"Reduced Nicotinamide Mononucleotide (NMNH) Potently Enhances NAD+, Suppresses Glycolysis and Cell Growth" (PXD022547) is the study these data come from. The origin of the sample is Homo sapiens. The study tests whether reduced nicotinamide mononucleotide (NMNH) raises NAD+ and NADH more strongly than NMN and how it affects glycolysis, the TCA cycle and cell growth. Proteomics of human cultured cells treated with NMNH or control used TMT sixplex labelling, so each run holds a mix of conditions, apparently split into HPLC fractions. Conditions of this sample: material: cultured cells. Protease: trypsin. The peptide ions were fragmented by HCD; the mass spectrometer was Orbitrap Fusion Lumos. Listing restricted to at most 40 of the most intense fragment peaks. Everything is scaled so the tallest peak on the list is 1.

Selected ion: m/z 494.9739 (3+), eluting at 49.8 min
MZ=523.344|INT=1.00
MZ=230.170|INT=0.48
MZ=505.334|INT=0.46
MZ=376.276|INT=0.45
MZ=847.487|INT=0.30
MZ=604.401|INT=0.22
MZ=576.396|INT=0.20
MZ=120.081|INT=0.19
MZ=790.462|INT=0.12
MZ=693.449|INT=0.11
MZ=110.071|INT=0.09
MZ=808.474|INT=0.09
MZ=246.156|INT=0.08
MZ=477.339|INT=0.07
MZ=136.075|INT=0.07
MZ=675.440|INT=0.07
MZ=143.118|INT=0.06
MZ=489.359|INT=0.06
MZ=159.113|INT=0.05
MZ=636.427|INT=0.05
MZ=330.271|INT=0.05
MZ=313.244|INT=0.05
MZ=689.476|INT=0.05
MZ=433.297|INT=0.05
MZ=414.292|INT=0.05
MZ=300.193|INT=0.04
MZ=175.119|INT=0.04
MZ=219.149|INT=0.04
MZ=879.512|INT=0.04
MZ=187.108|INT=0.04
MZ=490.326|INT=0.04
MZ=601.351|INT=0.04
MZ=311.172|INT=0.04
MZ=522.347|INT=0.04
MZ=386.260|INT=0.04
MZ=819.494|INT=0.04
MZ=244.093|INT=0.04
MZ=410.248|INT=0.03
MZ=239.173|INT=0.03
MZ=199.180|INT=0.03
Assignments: Imm-F (120.081); cleaved tag (230.170); internal ADG (244.093); a1+ (330.271); y1+ (376.276); a2+ (477.339); b2+ (505.334); y2+ (523.344); b3+ (604.401); y3+ (636.427); b4+ (675.440); y4+ (693.449); b5+ (790.462); y5+ (808.474); a6+ (819.494); b6+ (847.487); y6+ (879.512)
ID: K(tmt)FVADGIFK(tmt)
Assignment confidence: 95%
Modified residues: a TMT 6/10/11-plex tag on K1 and a TMT 6/10/11-plex tag on K9 | Error: -0.9 ppm | Precursor neutral mass: 1481.900 Da